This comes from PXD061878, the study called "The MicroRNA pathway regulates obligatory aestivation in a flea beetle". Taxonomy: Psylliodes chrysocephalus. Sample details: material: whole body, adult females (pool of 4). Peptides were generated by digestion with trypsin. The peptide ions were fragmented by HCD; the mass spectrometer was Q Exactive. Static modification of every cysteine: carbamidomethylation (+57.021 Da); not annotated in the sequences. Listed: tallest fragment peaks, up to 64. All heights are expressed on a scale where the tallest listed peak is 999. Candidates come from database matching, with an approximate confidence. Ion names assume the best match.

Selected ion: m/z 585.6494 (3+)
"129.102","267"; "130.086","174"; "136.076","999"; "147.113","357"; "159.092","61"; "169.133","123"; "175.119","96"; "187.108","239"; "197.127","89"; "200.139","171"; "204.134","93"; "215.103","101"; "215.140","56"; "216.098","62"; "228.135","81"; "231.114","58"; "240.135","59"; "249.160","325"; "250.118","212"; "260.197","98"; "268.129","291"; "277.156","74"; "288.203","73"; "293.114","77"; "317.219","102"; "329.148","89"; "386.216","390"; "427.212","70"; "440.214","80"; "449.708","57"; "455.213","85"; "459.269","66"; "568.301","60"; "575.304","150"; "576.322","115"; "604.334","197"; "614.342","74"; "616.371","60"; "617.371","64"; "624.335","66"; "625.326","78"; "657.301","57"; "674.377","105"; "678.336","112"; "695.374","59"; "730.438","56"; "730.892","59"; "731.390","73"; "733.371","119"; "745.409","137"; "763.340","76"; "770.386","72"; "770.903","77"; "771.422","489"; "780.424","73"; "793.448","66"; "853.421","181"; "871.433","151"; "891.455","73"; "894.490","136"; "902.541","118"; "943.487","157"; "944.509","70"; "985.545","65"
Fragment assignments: 147.113: y1, 204.134: y2, 317.219: y3, 575.304: y5, 674.377: y6, 771.422: y7, 386.216: y7 2+, 985.545: y9, 277.156: b2, 657.301: b5, 770.386: b6, 871.433: b7, 129.102: y1-H2O, 130.086: y1-NH3, 187.108: y2-NH3, 730.892: y13-H2O 2+, 731.390: y13-NH3 2+, 853.421: b7-H2O, 427.212: b7-H2O 2+, 249.160: a2, 169.133: internal-PV-CO, 197.127: internal-PV, 215.140: internal-LT, 455.213: internal-PVEE, 568.301: internal-PVEEL, 136.076: Y immonium
Proposed peptide: YIQDHLTIPVEELGK 99%
Monoisotopic mass: 1753.9251 Da; Precursor error: +0.8 ppm; Cleavages seen: 10 of 14; From protein: T-complex protein 1 subunit alpha (PSYICH_LOCUS13950, A0A9P0D6S4); Species: Psylliodes chrysocephalus; Order not fixed by the main ion series: Y1-I2, Q3-H5